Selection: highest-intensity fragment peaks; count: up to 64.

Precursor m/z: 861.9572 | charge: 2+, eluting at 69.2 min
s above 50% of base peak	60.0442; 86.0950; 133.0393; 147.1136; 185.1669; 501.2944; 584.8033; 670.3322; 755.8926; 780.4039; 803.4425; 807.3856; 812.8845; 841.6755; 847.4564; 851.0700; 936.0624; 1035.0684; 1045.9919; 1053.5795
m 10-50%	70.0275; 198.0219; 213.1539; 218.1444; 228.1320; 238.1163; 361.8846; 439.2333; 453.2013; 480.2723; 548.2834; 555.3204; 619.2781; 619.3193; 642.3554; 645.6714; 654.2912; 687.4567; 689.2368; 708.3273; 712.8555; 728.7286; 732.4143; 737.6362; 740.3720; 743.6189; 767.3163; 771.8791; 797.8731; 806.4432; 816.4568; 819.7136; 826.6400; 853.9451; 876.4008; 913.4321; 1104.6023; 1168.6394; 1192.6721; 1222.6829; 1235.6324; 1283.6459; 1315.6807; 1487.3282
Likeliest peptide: IVNLDDHIALAC(+57.02)AGLK, probability 90%
Mods: carbamidomethylation on C12
Theoretical neutral mass: 1721.9134 Da
Protein match: Proteasome subunit alpha type (L484_026660, W9SKJ6)
Location: 63-78
Fragment annotation: 147.11 = y1, 548.28 = y5, 619.32 = y6, 732.41 = y7, 803.44 = y8, 1053.58 = y10, 584.80 = y11++, 1283.65 = y12, 755.89 = y14++, 555.32 = b5, 670.33 = b6, 807.39 = b7, 1104.60 = b10, 780.40 = b15-NH3++, 185.17 = a2, 86.10 = Imm-L/I

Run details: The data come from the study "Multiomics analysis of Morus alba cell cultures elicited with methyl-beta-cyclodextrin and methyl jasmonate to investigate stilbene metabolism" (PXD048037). Sample source (organism): Morus alba. The sample: material: suspension culture cells; extract: total protein, phenol extraction, tryptic digest. Digestion protease: trypsin. Instrument used: 6550 iFunnel Q-TOF LC/MS. Fragmentation used: CID.